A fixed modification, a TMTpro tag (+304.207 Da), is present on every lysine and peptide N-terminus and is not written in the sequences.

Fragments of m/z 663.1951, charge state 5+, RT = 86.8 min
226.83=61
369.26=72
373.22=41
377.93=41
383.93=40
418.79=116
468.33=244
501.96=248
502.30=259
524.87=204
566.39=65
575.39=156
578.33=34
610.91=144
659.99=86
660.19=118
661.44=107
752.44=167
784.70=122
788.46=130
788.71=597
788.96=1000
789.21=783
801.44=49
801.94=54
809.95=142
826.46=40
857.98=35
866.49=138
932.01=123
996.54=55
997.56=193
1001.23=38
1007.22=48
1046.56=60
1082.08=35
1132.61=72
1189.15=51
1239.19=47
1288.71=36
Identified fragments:
* 373.22 = y(3)
* 752.44 = y(10)++
* 501.96 = y(10)+++
* 809.95 = y(11)++
* 866.49 = y(12)++
* 932.01 = y(13)++
* 1046.56 = y(15)++
* 1082.08 = y(16)++
* 1132.61 = y(17)++
* 1189.15 = y(18)++
* 369.26 = b(1)++
* 418.79 = b(2)++
* 468.33 = b(3)++
* 524.87 = b(4)++
* 575.39 = b(5)++
* 610.91 = b(6)++
* 661.44 = b(7)++
* 801.44 = y(11)-NH3++
* 857.98 = y(12)-NH3++
* 566.39 = b(5)-H2O++
* 502.30 = y(10)+++ 13C
* 801.94 = y(11)-NH3++ 13C
Sequences that fit: {"KVVITATQMLDSMIKNPRPTR": "near certain"}
Mods: only the fixed ones
Elemental formula: C127[13C]21H258N34[15N]6O39S2
Cleavages seen: 12 of 20
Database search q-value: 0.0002
Order not fixed by the main ion series: S12-R18, P19-R21

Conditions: The proteins had been digested by trypsin. MS/MS acquired on Orbitrap Fusion Lumos.